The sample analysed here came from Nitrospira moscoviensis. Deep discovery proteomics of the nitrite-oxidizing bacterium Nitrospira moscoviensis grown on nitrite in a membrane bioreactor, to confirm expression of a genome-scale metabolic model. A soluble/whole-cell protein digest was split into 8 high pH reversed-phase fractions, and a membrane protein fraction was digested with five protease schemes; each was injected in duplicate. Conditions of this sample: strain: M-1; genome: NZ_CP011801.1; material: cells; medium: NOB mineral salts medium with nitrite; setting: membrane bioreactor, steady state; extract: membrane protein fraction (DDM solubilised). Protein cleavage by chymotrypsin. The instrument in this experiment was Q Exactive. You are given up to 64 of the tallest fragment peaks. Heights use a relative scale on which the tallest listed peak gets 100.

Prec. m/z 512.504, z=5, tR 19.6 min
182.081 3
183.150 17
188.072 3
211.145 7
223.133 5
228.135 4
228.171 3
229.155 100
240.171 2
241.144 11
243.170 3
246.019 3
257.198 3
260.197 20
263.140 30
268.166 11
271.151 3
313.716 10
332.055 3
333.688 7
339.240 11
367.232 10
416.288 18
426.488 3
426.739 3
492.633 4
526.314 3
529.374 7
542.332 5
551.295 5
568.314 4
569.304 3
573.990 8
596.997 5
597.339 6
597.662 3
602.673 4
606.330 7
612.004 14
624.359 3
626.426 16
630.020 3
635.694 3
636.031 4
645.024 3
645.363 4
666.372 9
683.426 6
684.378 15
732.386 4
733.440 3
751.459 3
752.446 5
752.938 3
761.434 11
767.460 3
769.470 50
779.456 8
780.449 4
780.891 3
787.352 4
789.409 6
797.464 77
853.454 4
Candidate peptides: {"KKVADKQIRIEGHTDNVPIGVKL": "90%"}
PTMs: none; Molecular formula: C113H196N34O33; Explained intensity: 23%; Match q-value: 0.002; Source protein: OmpA-like domain-containing protein (NITMOv2_2507, A0A0K2GD97); Location: 415-437; Species: Nitrospira moscoviensis; Measured neutral mass: 2557.484 Da; Order taken from the database: V3-D5, K6-H13, T14-D15, G20-V21, K22-L23
Peak annotations: 240.171 (b2-NH3+), 243.170 (y2-NH3+), 257.198 (b2+), 260.197 (y2+), 268.166 (PIG internal), 313.716 (y6++), 339.240 (b3-NH3+), 416.288 (y4+), 529.374 (y5+), 542.332 (b5+), 573.990 (b15+++), 612.004 (b16+++), 626.426 (y6+), 645.024 (b17+++), 645.363 (b17+++ iso1), 752.446 (b13++)